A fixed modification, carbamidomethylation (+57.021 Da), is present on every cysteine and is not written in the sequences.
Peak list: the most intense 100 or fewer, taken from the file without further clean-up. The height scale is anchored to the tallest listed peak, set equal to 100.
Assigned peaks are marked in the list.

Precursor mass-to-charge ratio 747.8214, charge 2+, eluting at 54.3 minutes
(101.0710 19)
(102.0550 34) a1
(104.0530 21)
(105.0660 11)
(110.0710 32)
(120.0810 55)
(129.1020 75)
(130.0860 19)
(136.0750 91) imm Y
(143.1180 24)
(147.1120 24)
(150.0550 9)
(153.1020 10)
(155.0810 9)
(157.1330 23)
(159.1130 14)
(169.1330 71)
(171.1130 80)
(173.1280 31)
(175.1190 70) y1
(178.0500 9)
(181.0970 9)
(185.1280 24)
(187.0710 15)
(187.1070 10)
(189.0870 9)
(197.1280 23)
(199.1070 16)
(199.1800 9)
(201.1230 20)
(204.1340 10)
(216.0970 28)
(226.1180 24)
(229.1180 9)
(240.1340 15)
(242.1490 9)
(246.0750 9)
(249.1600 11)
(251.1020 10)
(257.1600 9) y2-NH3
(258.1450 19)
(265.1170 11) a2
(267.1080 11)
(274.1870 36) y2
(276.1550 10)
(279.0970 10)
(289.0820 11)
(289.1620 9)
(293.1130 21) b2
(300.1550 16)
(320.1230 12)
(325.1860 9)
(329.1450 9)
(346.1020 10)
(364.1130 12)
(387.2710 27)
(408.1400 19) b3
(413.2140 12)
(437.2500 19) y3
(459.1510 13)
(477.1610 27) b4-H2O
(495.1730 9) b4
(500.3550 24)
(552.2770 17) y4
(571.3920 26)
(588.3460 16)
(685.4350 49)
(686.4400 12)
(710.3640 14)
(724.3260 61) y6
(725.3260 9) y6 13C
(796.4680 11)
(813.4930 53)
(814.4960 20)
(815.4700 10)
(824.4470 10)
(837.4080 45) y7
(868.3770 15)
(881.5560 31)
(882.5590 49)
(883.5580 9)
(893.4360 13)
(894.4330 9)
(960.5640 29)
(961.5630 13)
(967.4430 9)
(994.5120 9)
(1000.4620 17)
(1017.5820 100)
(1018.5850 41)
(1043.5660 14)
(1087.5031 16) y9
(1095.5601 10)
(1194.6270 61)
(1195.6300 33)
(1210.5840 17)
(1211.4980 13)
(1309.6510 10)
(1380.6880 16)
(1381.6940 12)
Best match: [+27.9949]-TYDSYLGDDYVR (0.85)
Molecular formula: C66H91N15O25; Calculated monoisotopic mass: 1493.6311 Da; Intensity explained: 22%; Bonds covered: 9 of 11; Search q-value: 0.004; Species: Bos taurus; Measured neutral mass: 1493.628 Da

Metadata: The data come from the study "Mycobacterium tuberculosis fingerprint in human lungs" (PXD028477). Species listed for the study: Homo sapiens and Mycobacterium tuberculosis H37Rv. Sample conditions: material: exhaled breath condensate; extract: total protein, trypsin digest. The sample was digested using trypsin. Spectrometer: Q Exactive HF-X.